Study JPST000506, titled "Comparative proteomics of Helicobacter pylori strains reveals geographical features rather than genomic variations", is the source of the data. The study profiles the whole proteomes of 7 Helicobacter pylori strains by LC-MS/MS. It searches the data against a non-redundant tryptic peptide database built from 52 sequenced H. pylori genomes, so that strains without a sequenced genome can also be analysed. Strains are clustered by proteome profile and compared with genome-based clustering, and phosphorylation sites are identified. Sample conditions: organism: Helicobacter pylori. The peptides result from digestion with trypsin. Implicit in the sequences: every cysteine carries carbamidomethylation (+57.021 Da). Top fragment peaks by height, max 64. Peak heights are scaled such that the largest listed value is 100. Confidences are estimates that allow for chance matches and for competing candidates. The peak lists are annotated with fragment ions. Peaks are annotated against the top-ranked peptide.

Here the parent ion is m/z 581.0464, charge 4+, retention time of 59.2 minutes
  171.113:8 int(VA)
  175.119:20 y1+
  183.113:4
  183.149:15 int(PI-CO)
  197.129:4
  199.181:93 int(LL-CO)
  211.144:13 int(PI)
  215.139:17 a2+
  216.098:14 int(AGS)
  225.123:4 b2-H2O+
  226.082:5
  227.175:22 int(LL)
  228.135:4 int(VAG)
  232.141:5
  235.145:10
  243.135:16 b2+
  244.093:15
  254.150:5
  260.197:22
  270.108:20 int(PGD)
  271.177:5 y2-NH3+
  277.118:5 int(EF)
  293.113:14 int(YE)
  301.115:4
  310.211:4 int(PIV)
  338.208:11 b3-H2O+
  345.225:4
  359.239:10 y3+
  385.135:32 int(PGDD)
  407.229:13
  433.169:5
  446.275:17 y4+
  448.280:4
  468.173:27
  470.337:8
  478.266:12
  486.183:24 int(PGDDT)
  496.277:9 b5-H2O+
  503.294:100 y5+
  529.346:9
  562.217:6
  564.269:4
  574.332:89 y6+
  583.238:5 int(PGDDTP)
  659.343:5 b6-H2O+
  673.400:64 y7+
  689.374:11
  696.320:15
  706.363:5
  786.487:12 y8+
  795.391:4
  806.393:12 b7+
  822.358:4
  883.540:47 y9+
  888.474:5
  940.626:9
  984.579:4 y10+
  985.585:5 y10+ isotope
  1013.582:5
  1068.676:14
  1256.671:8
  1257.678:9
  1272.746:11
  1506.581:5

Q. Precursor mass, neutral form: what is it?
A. 2320.156 Da, obtained as 4 × (m/z − 1.00728).

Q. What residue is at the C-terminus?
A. Arginine, written R.

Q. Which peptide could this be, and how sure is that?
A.
* ELLSAYEFPGDDTPIVAGSALR 0.99